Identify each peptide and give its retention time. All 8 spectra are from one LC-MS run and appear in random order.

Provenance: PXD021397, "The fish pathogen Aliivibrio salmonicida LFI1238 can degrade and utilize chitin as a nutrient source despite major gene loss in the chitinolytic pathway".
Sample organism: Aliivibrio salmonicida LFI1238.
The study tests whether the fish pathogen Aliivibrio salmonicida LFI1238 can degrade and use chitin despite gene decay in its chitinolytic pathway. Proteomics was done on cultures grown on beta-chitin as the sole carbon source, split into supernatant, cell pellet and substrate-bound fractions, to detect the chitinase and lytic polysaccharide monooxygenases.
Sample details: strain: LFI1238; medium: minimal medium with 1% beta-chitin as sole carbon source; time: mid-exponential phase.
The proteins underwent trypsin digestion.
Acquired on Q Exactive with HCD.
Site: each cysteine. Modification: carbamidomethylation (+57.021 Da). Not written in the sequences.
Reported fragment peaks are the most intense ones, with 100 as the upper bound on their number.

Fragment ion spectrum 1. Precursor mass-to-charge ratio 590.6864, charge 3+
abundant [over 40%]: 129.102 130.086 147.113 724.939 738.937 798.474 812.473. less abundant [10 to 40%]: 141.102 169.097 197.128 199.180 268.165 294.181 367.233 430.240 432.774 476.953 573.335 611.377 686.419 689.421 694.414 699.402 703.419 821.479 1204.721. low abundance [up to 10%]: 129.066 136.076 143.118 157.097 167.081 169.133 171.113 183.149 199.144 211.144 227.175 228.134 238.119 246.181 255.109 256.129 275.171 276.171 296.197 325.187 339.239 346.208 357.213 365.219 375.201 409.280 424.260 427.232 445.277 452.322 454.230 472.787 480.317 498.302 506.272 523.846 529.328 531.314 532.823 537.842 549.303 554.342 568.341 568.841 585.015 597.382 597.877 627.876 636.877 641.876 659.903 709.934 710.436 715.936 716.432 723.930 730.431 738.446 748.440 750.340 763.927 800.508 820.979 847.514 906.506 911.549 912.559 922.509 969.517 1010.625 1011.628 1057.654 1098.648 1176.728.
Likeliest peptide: LIDRPIRPLFPSAFK (99%)
Annotation: {"129.102": "y1-H2O", "130.086": "y1-NH3", "147.113": "y1", "183.149": "PI-CO internal", "199.180": "a2", "211.144": "PI internal", "227.175": "b2", "238.119": "PSA-H2O internal", "256.129": "PSA internal", "276.171": "y2-H2O", "294.181": "y2", "346.208": "b6-NH3++", "365.219": "y3", "424.260": "b7-NH3++", "432.774": "b7++", "472.787": "b8-NH3++", "476.953": "y12+++", "498.302": "b4", "529.328": "b9-NH3++", "537.842": "b9++", "549.303": "y5", "585.015": "precursor-NH3+++", "611.377": "b10++", "627.876": "y11-H2O++", "636.877": "y11++", "659.903": "b11++", "694.414": "b12-H2O++", "703.419": "b12++", "730.431": "b13-NH3++", "738.937": "b13++", "763.927": "y13-NH3++", "812.473": "b14++", "847.514": "b7-NH3", "906.506": "y8", "1057.654": "b9-NH3", "1204.721": "b10-NH3"}
Looks chimeric with: APVVLPAGVEVK (2+), giving b2 169.097, y2 246.181, b3 268.165, b4 367.233, b5 480.317, y5 531.314, y7 699.402, y10 1010.625
Eluted at 32.6 min

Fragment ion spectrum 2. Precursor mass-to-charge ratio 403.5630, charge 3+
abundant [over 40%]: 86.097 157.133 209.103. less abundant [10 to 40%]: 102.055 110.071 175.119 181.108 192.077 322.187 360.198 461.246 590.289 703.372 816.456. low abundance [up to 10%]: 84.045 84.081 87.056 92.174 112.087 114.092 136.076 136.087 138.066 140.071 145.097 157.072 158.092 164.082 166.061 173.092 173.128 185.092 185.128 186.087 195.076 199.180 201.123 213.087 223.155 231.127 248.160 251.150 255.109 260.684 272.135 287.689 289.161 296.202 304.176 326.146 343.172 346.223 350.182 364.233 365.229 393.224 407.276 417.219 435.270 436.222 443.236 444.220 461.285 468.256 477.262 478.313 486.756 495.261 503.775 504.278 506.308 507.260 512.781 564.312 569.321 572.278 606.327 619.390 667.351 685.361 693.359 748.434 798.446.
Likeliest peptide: AIAHLIETANR (99%)
Annotation: {"84.045": "E-H2O immonium", "86.097": "L/I immonium", "87.056": "N immonium", "102.055": "E immonium", "110.071": "H immonium", "112.087": "R-NH3 immonium", "145.097": "TA-CO internal", "157.133": "a2", "158.092": "y1-NH3", "173.092": "TA internal", "175.119": "y1", "181.108": "AH-CO internal", "185.128": "b2", "186.087": "AN internal", "209.103": "AH internal", "223.155": "HL-CO internal", "231.127": "y4++", "251.150": "HL internal", "272.135": "y2-NH3", "289.161": "y2", "322.187": "IAH internal", "343.172": "y3-NH3", "360.198": "y3", "364.233": "HLI internal", "365.229": "a4", "393.224": "b4", "435.270": "IAHL internal", "443.236": "y4-H2O", "444.220": "y4-NH3", "461.246": "y4", "468.256": "y8-H2O++", "477.262": "y8++", "478.313": "a5", "503.775": "y9-H2O++", "504.278": "y9-H2O++ isotope", "506.308": "b5", "512.781": "y9++", "569.321": "y10++", "572.278": "y5-H2O", "590.289": "y5", "619.390": "b6", "685.361": "y6-H2O", "703.372": "y6", "748.434": "b7", "798.446": "y7-H2O", "816.456": "y7"}
Eluted at 18.2 min

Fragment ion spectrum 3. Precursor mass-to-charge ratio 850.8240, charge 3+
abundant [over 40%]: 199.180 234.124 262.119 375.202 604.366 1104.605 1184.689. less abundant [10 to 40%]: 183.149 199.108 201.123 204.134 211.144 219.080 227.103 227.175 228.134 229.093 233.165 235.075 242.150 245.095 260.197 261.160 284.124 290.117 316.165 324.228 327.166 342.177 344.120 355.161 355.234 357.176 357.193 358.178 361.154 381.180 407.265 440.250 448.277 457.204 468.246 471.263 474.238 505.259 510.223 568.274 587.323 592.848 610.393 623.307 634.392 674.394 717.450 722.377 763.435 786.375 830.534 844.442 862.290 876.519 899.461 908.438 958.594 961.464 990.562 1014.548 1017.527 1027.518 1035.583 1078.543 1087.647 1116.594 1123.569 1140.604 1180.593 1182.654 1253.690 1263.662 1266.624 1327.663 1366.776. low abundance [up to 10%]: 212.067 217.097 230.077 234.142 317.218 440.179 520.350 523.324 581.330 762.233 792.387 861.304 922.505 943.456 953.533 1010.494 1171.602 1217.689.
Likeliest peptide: LLQITDTHLFALPEGALLGVSTLK (99%)
Annotation: {"199.180": "a2", "227.175": "b2", "242.150": "GAL internal", "260.197": "y2", "284.124": "PEG internal", "355.161": "PEGA internal", "355.234": "b3", "448.277": "y4", "468.246": "PEGAL internal", "581.330": "PEGALL internal", "592.848": "y12++", "604.366": "y6", "717.450": "y7", "830.534": "y8", "922.505": "b8", "958.594": "y10", "1035.583": "b9", "1182.654": "b10", "1184.689": "y12", "1253.690": "b11", "1366.776": "b12"}
Looks chimeric with: AM[Oxidation]AALLSGETPLLSTGLGEVLEM[Oxidation]SK (3+), giving b2 219.080, b3 290.117, b4 361.154, y3 381.180, b5 474.238, y4 510.223, b6 587.323, y5 623.307, y6 722.377, y8 908.438, b10 961.464, y10 1078.543, b12 1171.602, y12 1266.624
Eluted at 61.5 min

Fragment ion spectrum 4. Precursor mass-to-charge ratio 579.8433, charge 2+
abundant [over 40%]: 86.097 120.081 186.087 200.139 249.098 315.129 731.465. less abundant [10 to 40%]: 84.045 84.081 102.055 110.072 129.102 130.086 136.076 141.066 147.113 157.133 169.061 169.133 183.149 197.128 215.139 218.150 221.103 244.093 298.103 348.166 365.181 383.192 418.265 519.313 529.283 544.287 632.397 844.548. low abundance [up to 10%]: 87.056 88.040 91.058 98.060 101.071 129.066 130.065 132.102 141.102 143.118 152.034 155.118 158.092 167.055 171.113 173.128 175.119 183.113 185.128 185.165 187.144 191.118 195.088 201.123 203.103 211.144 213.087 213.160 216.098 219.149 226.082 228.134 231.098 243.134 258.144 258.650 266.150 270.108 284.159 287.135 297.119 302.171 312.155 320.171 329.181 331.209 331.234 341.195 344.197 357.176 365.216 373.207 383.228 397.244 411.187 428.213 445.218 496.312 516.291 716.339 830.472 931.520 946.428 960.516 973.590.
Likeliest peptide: ANEIVLTSLAK (90%)
Annotation: {"84.045": "E-H2O immonium", "84.081": "K-NH3 immonium", "86.097": "L/I immonium", "87.056": "N immonium", "102.055": "E immonium", "129.102": "y1-H2O", "130.086": "y1-NH3", "147.113": "y1", "158.092": "a2", "169.061": "b2-NH3", "186.087": "b2", "200.139": "y2-H2O", "201.123": "y2-NH3", "218.150": "y2", "284.159": "LTS-H2O internal", "287.135": "a3", "297.119": "b3-H2O", "298.103": "b3-NH3", "302.171": "LTS internal", "315.129": "b3", "331.234": "y3", "357.176": "NEI internal", "373.207": "TSLA internal", "411.187": "b4-NH3", "418.265": "y4", "428.213": "b4", "519.313": "y5", "632.397": "y6", "731.465": "y7", "844.548": "y8", "973.590": "y9"}
Eluted at 31.4 min

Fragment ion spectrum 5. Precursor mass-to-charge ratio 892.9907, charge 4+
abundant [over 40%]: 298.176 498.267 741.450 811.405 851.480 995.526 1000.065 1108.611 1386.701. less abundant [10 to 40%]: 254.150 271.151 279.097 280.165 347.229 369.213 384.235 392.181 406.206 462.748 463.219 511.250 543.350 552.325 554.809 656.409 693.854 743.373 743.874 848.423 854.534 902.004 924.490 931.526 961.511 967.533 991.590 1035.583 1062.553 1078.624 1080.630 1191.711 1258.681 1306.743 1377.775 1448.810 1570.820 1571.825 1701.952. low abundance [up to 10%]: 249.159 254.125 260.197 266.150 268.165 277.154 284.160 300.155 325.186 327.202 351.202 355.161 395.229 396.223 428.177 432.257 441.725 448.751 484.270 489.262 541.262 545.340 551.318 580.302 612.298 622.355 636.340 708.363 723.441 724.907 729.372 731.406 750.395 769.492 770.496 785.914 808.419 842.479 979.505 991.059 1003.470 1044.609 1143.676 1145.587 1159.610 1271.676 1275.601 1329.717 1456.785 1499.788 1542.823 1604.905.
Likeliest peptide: NRLPAGSDLALYDIAPVTPGVAADLSHIPTPVSIK (99%)
Annotation: {"249.159": "LY-CO internal", "254.125": "b2-NH3", "254.150": "PGV internal", "260.197": "y2", "266.150": "PVS-H2O internal", "268.165": "APV internal", "271.151": "b2", "277.154": "LY internal", "279.097": "YD internal", "280.165": "PVT-H2O internal", "284.160": "PVS internal", "298.176": "PVT internal", "300.155": "DLA internal", "325.186": "PGVA internal", "347.229": "y3", "369.213": "APVT internal", "384.235": "b3", "392.181": "LYD internal", "395.229": "PVTP internal", "396.223": "PGVAA internal", "406.206": "b8++", "428.177": "PAGSD internal", "462.748": "b9++", "463.219": "ALYD internal", "489.262": "b10-H2O++", "498.267": "b10++", "511.250": "PGVAAD internal", "541.262": "PAGSDL internal", "543.350": "y5", "551.318": "PVTPGV internal", "552.325": "b5", "554.809": "b11++", "636.340": "b12++", "693.854": "b13++", "723.441": "y7-H2O", "724.907": "y14++", "741.450": "y7", "750.395": "b14++", "785.914": "b15++", "811.405": "b8", "842.479": "y17-H2O++", "851.480": "y17++", "854.534": "y8", "902.004": "y18++", "924.490": "b9", "967.533": "a10", "991.059": "y20-H2O++", "991.590": "y9", "995.526": "b10", "1000.065": "y20++", "1035.583": "y21++", "1078.624": "y10", "1108.611": "b11", "1191.711": "y11", "1271.676": "b12", "1306.743": "y12", "1377.775": "y13", "1386.701": "b13", "1448.810": "y14", "1499.788": "b14", "1542.823": "a15", "1570.820": "b15", "1571.825": "b15 isotope", "1604.905": "y16", "1701.952": "y17"}
Eluted at 55.3 min

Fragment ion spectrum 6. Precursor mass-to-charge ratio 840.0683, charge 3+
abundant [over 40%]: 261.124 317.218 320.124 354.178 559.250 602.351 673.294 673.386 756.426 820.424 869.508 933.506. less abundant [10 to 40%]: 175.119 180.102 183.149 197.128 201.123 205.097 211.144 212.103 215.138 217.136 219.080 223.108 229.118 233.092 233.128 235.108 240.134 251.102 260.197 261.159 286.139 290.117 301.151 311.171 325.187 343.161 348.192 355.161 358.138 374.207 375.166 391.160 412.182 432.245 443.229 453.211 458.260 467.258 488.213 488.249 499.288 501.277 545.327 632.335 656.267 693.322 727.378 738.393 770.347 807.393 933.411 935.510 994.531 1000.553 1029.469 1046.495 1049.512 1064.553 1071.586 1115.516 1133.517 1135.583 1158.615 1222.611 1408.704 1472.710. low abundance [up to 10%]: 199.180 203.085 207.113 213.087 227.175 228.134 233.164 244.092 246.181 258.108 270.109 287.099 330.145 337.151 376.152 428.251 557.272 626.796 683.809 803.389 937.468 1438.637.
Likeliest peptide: FGDPAANPYLSYSAMLM[Oxidation]AGLDGIK (99%)
Annotation: {"201.123": "LS internal", "203.085": "AM internal", "205.097": "b2", "212.103": "NP internal", "213.087": "DP internal", "219.080": "M[Oxidation]A internal", "223.108": "SY-CO internal", "229.118": "LD internal", "233.092": "SY-H2O internal", "233.128": "PY-CO internal", "240.134": "PAA internal", "251.102": "SY internal", "260.197": "y2", "261.124": "PY internal", "270.109": "GDP internal", "286.139": "GLD internal", "290.117": "SAM internal", "317.218": "y3", "320.124": "b3", "343.161": "GLDG internal", "354.178": "PAAN internal", "355.161": "DPAA internal", "374.207": "PYL internal", "375.166": "NPY internal", "432.245": "y4", "467.258": "y9++", "488.213": "b5", "488.249": "NPYL internal", "545.327": "y5", "559.250": "b6", "602.351": "y6", "656.267": "b7-NH3", "673.294": "b7", "673.386": "y7", "756.426": "y8-CH4SO", "770.347": "b8", "803.389": "y8-NH3", "820.424": "y8", "869.508": "y9-CH4SO", "933.411": "b9", "933.506": "y9", "1000.553": "y10-CH4SO", "1029.469": "b10-NH3", "1046.495": "b10", "1064.553": "y10", "1071.586": "y11-CH4SO", "1115.516": "b11-H2O", "1133.517": "b11", "1135.583": "y11", "1158.615": "y12-CH4SO", "1222.611": "y12", "1408.704": "y14-CH4SO", "1472.710": "y14"}
Eluted at 64.5 min

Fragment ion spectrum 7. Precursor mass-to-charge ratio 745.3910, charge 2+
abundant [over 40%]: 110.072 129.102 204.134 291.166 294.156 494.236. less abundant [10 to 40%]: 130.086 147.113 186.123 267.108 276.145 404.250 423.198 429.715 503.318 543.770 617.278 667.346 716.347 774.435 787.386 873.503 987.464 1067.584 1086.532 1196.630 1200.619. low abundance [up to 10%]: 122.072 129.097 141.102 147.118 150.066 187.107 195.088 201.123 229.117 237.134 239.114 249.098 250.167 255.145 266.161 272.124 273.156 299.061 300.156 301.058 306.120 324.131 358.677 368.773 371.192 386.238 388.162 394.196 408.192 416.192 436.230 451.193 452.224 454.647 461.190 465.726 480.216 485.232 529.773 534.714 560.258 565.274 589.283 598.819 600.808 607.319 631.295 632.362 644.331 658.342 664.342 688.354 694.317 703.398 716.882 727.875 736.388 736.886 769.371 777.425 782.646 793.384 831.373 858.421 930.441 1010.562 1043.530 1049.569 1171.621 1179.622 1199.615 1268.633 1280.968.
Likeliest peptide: GVHEGHVAAEVISGK (99%)
Annotation: {"110.072": "H immonium", "129.102": "a2", "130.086": "y1-NH3", "147.113": "y1", "186.123": "y2-H2O", "187.107": "y2-NH3", "195.088": "GH internal", "201.123": "IS internal", "204.134": "y2", "229.117": "EV internal", "237.134": "VH internal", "239.114": "HE-CO internal", "249.098": "HE-H2O internal", "266.161": "a3", "267.108": "HE internal", "272.124": "AAE internal", "273.156": "y3-H2O", "276.145": "b3-H2O", "291.166": "y3", "294.156": "b3", "300.156": "AEV internal", "306.120": "HEG-H2O internal", "324.131": "HEG internal", "358.677": "b7++", "371.192": "VAAE internal", "386.238": "y4-H2O", "394.196": "b8++", "404.250": "y4", "423.198": "b4", "429.715": "b9++", "452.224": "a5", "461.190": "HEGH internal", "480.216": "b5", "485.232": "b10-H2O++", "494.236": "b10++", "503.318": "y5", "543.770": "b11++", "589.283": "a6", "598.819": "y12++", "617.278": "b6", "632.362": "y6", "658.342": "y13-H2O++", "667.346": "y13++", "688.354": "a7", "703.398": "y7", "716.347": "b7", "716.882": "y14++", "736.388": "precursor-H2O++", "736.886": "precursor-H2O++ isotope", "769.371": "b8-H2O", "774.435": "y8", "787.386": "b8", "858.421": "b9", "873.503": "y9", "987.464": "b10", "1010.562": "y10", "1049.569": "y11-H2O", "1067.584": "y11", "1086.532": "b11", "1171.621": "a12", "1196.630": "y12", "1199.615": "b12", "1200.619": "b12 isotope", "1268.633": "b13-H2O"}
Eluted at 14.8 min

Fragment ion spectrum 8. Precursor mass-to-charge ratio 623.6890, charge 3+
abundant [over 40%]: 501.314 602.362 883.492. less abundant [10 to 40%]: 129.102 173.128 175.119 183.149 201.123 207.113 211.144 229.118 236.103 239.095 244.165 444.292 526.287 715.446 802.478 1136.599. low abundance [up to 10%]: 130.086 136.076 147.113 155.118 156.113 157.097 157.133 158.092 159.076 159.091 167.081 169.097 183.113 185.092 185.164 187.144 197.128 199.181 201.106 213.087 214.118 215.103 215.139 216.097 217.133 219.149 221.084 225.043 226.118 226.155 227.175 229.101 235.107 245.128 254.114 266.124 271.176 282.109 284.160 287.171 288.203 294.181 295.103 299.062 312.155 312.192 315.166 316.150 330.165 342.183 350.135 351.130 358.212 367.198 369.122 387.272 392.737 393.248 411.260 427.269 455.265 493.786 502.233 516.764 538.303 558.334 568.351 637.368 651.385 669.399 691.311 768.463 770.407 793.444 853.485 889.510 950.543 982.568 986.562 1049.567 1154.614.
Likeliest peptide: IPFPITVDPSSITGGVIR (99%)
Annotation: {"129.102": "GV-CO internal", "157.097": "GV internal", "158.092": "y1-NH3", "159.076": "TG internal", "167.081": "PS-H2O internal", "173.128": "TV-CO internal", "175.119": "y1", "183.113": "TV-H2O internal", "183.149": "a2", "185.092": "PS internal", "187.144": "IT-CO internal", "197.128": "IT-H2O internal", "201.123": "TV internal", "211.144": "b2", "213.087": "DP internal", "214.118": "GGV internal", "215.103": "VD internal", "215.139": "IT internal", "216.097": "TGG internal", "217.133": "PF-CO internal", "245.128": "PF internal", "271.176": "y2-NH3", "288.203": "y2", "294.181": "PIT-H2O internal", "312.155": "VDP internal", "312.192": "PIT internal", "315.166": "TGGV internal", "316.150": "TVD internal", "342.183": "PFP internal", "358.212": "b3", "387.272": "y3", "392.737": "y8-H2O++", "411.260": "PITV internal", "427.269": "y4-NH3", "444.292": "y4", "455.265": "b4", "493.786": "y10++", "501.314": "y5", "526.287": "PITVD internal", "568.351": "b5", "602.362": "y6", "651.385": "b6-H2O", "669.399": "b6", "715.446": "y7", "768.463": "b7", "802.478": "y8", "883.492": "b8", "889.510": "y9", "986.562": "y10", "1049.567": "b10-H2O", "1136.599": "b11-H2O", "1154.614": "b11"}
Eluted at 59.9 min